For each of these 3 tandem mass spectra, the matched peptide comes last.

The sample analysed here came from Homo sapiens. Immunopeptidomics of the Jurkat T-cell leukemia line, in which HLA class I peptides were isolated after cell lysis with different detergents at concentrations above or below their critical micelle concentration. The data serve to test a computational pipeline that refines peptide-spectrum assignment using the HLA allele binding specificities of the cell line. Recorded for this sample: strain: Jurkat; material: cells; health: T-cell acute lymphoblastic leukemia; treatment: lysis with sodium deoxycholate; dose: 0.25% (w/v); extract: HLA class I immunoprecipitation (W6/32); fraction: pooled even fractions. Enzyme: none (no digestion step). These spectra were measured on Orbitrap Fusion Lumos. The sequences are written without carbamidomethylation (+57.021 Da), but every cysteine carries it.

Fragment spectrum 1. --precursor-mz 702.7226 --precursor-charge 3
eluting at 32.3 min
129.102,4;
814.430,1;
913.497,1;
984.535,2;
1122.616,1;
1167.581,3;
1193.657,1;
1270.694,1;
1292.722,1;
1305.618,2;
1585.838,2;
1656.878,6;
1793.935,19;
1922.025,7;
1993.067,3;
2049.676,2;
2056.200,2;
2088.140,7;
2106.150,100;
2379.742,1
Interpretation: LAKHAVSEGTKAVTKYTSSK, fairly confident, 90%
Theoretical neutral mass: 2105.1481 Da
Residues whose order the peaks leave open: V6-E8, G9-K11, T14-K20
Peak identities: 814.430 [y7]; 913.497 [y8 +V]; 984.535 [y9 +A]; 1270.694 [y12 +GTK]; 1585.838 [y15 +VSE]; 1656.878 [y16 +A]; 1793.935 [y17 +H]; 1922.025 [y18 +K]; 1993.067 [y19 +A]; 1122.616 [b11]; 1193.657 [b12 +A]; 1292.722 [b13 +V]; 129.102 [y1-H2O]; 2106.150 [p]

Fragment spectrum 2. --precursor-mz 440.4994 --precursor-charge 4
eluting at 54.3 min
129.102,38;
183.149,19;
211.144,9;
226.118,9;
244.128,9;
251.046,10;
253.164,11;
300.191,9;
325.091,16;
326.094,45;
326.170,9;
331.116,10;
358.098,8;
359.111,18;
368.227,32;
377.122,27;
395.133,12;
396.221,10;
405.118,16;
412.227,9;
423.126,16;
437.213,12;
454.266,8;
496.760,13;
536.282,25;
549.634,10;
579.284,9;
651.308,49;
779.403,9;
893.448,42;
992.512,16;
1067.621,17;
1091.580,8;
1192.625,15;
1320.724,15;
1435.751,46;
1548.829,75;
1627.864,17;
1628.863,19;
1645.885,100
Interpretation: IPLDKTVVNKDVFRD, confident, 99%
Theoretical neutral mass: 1757.9676 Da
Protein's organism: Homo sapiens
Residues whose order the peaks leave open: F13-D15
Peak identities: 437.213 [y3 +FRD]; 536.282 [y4 +V]; 651.308 [y5 +D]; 779.403 [y6 +K]; 893.448 [y7 +N]; 992.512 [y8 +V]; 496.760 [y8²⁺]; 1091.580 [y9 +V]; 1192.625 [y10 +T]; 1320.724 [y11 +K]; 1435.751 [y12 +D]; 1548.829 [y13 +L]; 1645.885 [y14 +P]; 412.227 [y14⁴⁺]; 211.144 [b2 +IP]; 1627.864 [y14-H2O]; 1628.863 [y14-NH3]; 183.149 [a2]; 244.128 [internal-DK]; 300.191 [internal-TVV]; 326.170 [internal-PLD]; 454.266 [internal-PLDK]

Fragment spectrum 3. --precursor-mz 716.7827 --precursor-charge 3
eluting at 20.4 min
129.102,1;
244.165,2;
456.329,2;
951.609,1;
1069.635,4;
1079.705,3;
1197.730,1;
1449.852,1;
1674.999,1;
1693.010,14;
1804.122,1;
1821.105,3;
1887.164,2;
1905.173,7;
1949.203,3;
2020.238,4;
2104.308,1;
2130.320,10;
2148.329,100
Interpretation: KAKKPAGAAKKPKKATGAATPK, fairly confident, 90%
Theoretical neutral mass: 2147.3266 Da
Protein's organism: Homo sapiens
Residues whose order the peaks leave open: P5-K10, P12-A19, P21-K22
Peak identities: 244.165 [y2 +PK]; 1069.635 [y11]; 1197.730 [y12 +K]; 1693.010 [y18]; 1821.105 [y19 +K]; 1949.203 [y20 +K]; 2020.238 [y21 +A]; 456.329 [b4]; 951.609 [b10]; 1079.705 [b11 +K]; 1804.122 [b19]; 1905.173 [b20 +T]; 129.102 [y1-H2O]; 1674.999 [y18-H2O]; 1887.164 [b20-H2O]; 2148.329 [p]